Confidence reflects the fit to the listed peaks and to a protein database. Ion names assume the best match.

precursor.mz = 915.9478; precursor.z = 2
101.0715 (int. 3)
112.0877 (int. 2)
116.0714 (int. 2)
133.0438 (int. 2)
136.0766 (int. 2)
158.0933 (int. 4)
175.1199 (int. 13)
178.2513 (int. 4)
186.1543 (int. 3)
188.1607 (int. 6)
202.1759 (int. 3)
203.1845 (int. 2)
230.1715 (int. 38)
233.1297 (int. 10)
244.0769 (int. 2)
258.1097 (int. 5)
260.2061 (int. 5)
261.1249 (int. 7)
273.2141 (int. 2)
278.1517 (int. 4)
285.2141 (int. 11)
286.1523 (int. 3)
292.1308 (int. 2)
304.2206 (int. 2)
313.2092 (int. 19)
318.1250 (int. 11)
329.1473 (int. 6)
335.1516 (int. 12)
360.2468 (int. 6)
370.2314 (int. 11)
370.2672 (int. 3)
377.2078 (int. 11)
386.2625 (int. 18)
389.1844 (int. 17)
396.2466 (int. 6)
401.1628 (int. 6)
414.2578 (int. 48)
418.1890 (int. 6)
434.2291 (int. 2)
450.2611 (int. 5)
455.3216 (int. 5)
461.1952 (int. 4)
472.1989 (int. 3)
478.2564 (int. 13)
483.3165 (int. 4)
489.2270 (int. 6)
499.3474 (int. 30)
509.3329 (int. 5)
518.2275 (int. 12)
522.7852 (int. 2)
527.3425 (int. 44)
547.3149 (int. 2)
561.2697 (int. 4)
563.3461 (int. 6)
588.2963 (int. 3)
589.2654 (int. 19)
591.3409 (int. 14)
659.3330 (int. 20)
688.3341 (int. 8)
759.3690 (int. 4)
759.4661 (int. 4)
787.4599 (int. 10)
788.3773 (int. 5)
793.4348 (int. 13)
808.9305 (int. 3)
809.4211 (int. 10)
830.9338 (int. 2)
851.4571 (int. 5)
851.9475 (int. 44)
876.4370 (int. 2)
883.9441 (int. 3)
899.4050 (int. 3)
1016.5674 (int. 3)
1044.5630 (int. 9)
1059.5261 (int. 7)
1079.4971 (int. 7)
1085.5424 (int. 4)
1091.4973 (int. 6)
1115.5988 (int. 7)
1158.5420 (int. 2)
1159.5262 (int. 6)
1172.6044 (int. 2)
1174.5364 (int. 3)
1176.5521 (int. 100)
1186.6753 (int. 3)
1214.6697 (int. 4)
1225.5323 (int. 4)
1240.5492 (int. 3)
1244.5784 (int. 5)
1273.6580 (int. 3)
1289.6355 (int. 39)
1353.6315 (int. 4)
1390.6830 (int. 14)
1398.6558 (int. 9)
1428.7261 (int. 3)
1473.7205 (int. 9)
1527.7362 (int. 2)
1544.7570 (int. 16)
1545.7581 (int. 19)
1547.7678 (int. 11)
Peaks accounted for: 101.0715: imm(Q); 112.0877: imm(R-NH3); 133.0438: imm(C(cam)); 136.0766: imm(Y); 158.0933: y1-NH3; 175.1199: y1; 230.1715: intact tag; 318.1250: y2-NH3; 335.1516: y2; 377.2078: b1; 414.2578: b2-CH4SO; 418.1890: y3-CH4SO; 450.2611: a2; 478.2564: b2; 489.2270: y4-CH4SO; 527.3425: b3-CH4SO; 563.3461: a3; 588.2963: y5-CH4SO; 591.3409: b3; 659.3330: y6-CH4SO; 787.4599: b5-CH4SO; 788.3773: y7-CH4SO; 851.4571: b5; 883.9441: p-CH4SO^2; 1044.5630: b7-CH4SO; 1079.4971: y9-CH4SO; 1115.5988: b8-CH4SO; 1176.5521: y10-CH4SO; 1214.6697: b9-CH4SO; 1240.5492: y10; 1289.6355: y11-CH4SO; 1353.6315: y11; 1390.6830: y12-CH4SO
Candidates, best first:
* [TMT6plex]-M[Oxidation]TIPYQEAVAM[Oxidation]C[Carbamidomethyl]R	probable
PTMs: a TMT 6/10/11-plex tag on the N-terminus, oxidation on M1, oxidation on M11 and carbamidomethylation on C12; Formula: C74[13C]4H128N19[15N]O24S3; Calculated mass: 1829.8677 Da; Error: +7.3 ppm; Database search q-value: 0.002

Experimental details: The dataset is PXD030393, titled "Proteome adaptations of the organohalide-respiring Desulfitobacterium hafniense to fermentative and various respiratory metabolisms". Sample origin: Desulfitobacterium hafniense DCB-2. Protease: trypsin. Instrument used: Orbitrap Fusion Lumos. Fragmentation used: HCD.